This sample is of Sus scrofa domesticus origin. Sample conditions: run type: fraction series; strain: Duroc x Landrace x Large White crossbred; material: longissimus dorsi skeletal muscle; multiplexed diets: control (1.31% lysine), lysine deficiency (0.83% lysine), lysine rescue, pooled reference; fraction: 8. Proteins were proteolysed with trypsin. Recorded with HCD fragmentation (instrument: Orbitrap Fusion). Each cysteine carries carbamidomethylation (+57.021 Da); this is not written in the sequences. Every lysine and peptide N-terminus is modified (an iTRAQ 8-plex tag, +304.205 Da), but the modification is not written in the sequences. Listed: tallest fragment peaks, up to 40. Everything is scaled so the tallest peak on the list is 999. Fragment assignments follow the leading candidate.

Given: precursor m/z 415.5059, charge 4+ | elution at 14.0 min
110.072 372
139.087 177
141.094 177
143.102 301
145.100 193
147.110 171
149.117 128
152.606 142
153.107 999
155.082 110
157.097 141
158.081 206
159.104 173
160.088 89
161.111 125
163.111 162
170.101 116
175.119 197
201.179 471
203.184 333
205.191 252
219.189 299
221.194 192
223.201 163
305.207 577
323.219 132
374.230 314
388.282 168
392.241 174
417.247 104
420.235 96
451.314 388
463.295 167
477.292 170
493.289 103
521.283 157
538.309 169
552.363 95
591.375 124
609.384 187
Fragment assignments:
305.207 cleaved tag
451.314 y(1)
609.384 y(3)
392.241 b(1)
477.292 b(3)^2
521.283 b(2)
591.375 y(3)-H2O
493.289 a(2)
552.363 y(2)
Candidates, best first:
- SEKPGTK | 99%
Modified residues: only the fixed ones; Molecular formula: C52[13C]21H127N18[15N]3O21; Theoretical neutral mass: 1658.0131 Da; Intensity explained: 22%